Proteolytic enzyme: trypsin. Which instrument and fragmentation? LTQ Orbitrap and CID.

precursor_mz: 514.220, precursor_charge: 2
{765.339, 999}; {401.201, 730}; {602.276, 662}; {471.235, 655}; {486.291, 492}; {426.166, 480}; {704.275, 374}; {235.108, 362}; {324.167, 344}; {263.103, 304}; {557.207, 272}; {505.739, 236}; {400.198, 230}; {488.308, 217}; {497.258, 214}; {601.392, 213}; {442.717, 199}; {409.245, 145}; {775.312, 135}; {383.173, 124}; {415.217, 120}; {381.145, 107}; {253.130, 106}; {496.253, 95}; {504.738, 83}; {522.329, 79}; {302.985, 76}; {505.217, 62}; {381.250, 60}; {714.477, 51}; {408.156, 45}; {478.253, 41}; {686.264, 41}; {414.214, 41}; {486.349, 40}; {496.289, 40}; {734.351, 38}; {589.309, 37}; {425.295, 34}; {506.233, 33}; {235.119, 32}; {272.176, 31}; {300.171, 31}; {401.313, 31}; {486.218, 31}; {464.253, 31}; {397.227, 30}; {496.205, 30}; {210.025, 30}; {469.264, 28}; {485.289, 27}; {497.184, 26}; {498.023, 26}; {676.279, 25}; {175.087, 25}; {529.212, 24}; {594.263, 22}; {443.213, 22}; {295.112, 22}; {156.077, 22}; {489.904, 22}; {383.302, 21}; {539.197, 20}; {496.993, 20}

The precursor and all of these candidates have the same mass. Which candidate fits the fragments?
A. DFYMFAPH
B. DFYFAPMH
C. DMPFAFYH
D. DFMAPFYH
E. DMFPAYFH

A, DFYMFAPH. Ion types: b and y; matched: 12 for A, 6 for B, 1 for C, 4 for D and 1 for E.

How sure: confident, 99%
Ions assigned:
y1	156.077
y2	253.130
y3	324.167
y4	471.235
y5	602.276
y6	765.339
y6^2	383.173
b2	263.103
b3	426.166
b4	557.207
b5	704.275
b6	775.312
y2-H2O	235.119
b3-H2O	408.156
b4-H2O	539.197
b5-H2O	686.264
a2	235.108
a4	529.212
a5	676.279
p-H2O^2	505.217
int YM	295.112